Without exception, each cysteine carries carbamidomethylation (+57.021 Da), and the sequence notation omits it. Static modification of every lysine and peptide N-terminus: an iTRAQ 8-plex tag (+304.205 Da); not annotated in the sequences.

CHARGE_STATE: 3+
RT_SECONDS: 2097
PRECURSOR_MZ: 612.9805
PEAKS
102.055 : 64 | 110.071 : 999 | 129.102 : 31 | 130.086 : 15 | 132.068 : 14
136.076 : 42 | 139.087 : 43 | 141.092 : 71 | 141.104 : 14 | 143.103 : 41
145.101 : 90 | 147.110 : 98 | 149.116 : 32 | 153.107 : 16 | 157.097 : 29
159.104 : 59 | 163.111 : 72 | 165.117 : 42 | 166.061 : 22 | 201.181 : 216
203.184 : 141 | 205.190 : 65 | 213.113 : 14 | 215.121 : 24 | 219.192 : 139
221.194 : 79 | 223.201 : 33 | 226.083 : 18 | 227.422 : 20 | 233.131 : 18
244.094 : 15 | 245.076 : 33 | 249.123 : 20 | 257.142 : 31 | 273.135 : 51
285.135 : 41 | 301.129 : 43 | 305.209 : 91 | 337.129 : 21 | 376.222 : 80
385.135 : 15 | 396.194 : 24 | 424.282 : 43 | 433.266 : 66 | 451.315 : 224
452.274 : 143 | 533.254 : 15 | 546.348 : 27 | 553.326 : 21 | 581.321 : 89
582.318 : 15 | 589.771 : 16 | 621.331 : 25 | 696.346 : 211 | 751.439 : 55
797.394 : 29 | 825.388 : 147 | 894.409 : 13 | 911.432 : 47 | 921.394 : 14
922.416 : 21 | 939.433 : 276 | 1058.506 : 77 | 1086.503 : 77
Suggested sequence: FEDENFHYK
How sure: near certain
Modifications: only the fixed ones; Matched intensity: 62%; Source protein: Peptidyl-prolyl cis-trans isomerase D (PPID, A0A452E5T3); Protein positions: 103-111; Organism: Capra hircus; Measured neutral mass: 1835.920 Da; Order not fixed by the main ion series: H7-Y8
Marked peaks: immonium H = 110.07, b5 = 939.43, y1 = 451.32, b3 = 696.35, b4 = 825.39, b1 = 452.27, tag ion = 305.21, b2 = 581.32, y3^2 = 376.22, b6 = 1086.50, a6 = 1058.51, immonium E = 102.06, y3 = 751.44, internal HY-CO = 273.14, a5 = 911.43, internal HY = 301.13, a1 = 424.28, immonium Y = 136.08, internal FH = 285.14, internal ED = 245.08, a4 = 797.39, a2 = 553.33, internal EN-H2O = 226.08, internal EN = 244.09

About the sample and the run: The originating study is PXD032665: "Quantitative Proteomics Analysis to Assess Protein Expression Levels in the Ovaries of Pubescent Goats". Source species: Capra hircus. Sample details: strain: Anhui white goat; material: ovary; itraq mix: prepubertal and pubertal ovaries. For digestion, trypsin was used. What were the spectra measured on? Q Exactive HF.